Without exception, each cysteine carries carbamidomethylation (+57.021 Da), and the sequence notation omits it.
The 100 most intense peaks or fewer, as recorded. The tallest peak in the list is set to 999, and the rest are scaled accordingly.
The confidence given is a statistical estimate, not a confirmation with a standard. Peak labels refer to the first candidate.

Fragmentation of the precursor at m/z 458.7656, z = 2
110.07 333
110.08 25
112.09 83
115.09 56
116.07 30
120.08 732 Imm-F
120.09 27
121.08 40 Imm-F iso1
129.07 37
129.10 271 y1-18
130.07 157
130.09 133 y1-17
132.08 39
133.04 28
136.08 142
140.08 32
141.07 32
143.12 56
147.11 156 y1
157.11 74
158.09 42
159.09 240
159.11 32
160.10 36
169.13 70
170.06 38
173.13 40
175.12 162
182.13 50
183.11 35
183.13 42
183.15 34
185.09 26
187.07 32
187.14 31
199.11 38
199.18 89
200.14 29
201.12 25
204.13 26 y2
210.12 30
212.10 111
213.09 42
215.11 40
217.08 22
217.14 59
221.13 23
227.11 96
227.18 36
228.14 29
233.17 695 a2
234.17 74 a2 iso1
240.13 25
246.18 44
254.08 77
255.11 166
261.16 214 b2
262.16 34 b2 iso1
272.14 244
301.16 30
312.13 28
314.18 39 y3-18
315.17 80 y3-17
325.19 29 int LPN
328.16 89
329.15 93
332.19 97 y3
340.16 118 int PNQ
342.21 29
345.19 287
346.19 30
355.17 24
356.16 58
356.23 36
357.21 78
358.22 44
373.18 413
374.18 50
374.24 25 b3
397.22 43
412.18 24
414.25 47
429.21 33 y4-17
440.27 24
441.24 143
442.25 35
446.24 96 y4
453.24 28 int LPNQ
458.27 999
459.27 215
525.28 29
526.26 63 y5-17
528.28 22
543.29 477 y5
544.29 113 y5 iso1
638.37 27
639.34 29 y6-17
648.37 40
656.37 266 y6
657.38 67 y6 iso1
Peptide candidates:
1. FILPNQGK, high, 99%
Modified residues: none; Chemical formula: C43H69N11O11; Calculated monoisotopic mass: 915.5178 Da; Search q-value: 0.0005; Source protein: Kallistatin (SERPINA4, P29622); Location: 278-285

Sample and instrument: The analysed material came from Homo sapiens. Recorded for this sample: material: urine; method: Orbitrap Exploris 480, FAIMS 3 compensation voltages, 180 min gradient. The proteins underwent trypsin digestion. Acquired with HCD fragmentation.